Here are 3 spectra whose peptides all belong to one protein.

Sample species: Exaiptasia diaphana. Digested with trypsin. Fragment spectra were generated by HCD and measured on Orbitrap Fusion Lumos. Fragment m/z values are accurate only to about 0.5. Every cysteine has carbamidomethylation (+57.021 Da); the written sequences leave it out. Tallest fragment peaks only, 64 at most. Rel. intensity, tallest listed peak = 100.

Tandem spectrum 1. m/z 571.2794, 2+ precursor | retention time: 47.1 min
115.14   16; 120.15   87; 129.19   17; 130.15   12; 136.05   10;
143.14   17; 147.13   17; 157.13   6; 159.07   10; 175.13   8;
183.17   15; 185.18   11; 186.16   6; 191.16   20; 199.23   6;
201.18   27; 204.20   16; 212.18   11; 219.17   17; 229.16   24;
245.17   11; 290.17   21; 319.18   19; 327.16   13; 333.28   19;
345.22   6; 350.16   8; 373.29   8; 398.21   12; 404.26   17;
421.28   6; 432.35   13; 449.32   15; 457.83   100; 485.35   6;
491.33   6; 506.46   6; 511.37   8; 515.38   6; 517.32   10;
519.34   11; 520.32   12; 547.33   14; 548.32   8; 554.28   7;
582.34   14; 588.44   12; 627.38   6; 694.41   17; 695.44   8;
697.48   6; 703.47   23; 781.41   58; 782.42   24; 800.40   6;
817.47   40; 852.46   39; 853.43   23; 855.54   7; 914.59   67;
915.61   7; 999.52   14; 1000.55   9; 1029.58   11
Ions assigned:
m/z 147.13: y1 +K
m/z 204.20: y2 +G
m/z 319.18: y3 +D
m/z 432.35: y4 +I
m/z 547.33: y5 +D
m/z 694.41: y6 +F
m/z 781.41: y7 +S
m/z 852.46: y8 +A
m/z 999.52: y9 +F
m/z 143.14: b2 +AA
m/z 290.17: b3 +F
m/z 129.19: y1-H2O
m/z 491.33: y9-H2O(2+)
m/z 115.14: a2
m/z 333.28: a4
m/z 120.15: F immonium
m/z 695.44: y6+i
m/z 782.42: y7+i
m/z 853.43: y8+i
m/z 1000.55: y9+i
Peptide call: AAFASFDIDGK
Match confidence: 99%
Competing matches: none

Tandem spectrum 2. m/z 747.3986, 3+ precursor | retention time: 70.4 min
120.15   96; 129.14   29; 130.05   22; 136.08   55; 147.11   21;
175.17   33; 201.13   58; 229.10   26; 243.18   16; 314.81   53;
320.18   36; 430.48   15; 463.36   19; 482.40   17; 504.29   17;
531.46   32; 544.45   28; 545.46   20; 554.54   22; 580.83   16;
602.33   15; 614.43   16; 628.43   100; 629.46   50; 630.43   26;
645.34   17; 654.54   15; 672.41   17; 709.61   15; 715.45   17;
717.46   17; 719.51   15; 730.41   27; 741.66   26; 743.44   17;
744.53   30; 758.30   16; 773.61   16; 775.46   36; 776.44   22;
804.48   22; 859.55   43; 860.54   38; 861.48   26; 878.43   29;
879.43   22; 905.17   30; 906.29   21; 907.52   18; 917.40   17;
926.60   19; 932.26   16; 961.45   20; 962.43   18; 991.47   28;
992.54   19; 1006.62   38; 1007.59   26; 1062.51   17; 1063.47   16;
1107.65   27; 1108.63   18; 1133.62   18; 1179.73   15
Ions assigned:
m/z 147.11: y1 +K
m/z 544.45: y5
m/z 744.53: y7 +SL
m/z 859.55: y8 +D
m/z 430.48: y8(2+)
m/z 1006.62: y9 +F
m/z 1107.65: y10 +T
m/z 554.54: y10(2+)
m/z 320.18: b3 +DGF
m/z 878.43: b8
m/z 991.47: b9 +L
m/z 1062.51: b10 +A
m/z 1133.62: b11 +A
m/z 628.43: b18(3+)
m/z 129.14: y1-H2O
m/z 741.66: p-H2O(3+)
m/z 120.15: F immonium
m/z 992.54: b9+i
m/z 1007.59: y9+i
m/z 1108.63: y10+i
Peptide call: DGFISKDDLAATFDSLGKLVK
Match confidence: 99%
Competing matches: none

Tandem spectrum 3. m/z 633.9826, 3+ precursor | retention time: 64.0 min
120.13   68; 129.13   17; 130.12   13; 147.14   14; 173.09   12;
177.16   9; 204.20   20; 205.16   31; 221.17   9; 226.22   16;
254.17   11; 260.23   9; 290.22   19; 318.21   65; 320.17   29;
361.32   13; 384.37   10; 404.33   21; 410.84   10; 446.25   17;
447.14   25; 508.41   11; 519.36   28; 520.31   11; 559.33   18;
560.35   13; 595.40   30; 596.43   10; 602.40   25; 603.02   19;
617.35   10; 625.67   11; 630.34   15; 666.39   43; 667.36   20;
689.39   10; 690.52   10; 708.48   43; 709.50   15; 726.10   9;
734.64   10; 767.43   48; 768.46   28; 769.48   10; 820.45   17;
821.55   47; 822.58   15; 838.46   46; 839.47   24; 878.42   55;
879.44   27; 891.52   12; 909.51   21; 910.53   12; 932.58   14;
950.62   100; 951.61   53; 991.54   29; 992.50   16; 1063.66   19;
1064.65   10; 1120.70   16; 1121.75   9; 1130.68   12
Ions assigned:
m/z 147.14: y1 +K
m/z 204.20: y2 +G
m/z 404.33: y4 +SL
m/z 519.36: y5 +D
m/z 260.23: y5(2+)
m/z 666.39: y6 +F
m/z 767.43: y7 +T
m/z 384.37: y7(2+)
m/z 838.46: y8 +A
m/z 909.51: y9 +A
m/z 734.64: y14(2+)
m/z 173.09: b2 +DG
m/z 320.17: b3 +F
m/z 878.42: b8
m/z 991.54: b9 +L
m/z 129.13: y1-H2O
m/z 820.45: y8-H2O
m/z 891.52: y9-H2O
m/z 630.34: b6-H2O
m/z 120.13: F immonium
m/z 667.36: y6+i
m/z 768.46: y7+i
m/z 839.47: y8+i
m/z 879.44: b8+i
m/z 910.53: y9+i
m/z 992.50: b9+i
Peptide call: DGFISKDDLAATFDSLGK
Match confidence: 99%
Competing matches: none

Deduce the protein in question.
EF-hand domain-containing protein (A0A913WPM8).

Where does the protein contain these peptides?
DGFISKDDLAATFDSLGK (48-65), DGFISKDDLAATFDSLGKLVK (48-68), AAFASFDIDGK (107-117).

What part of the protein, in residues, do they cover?
19% of the protein: 32 of 171 residues.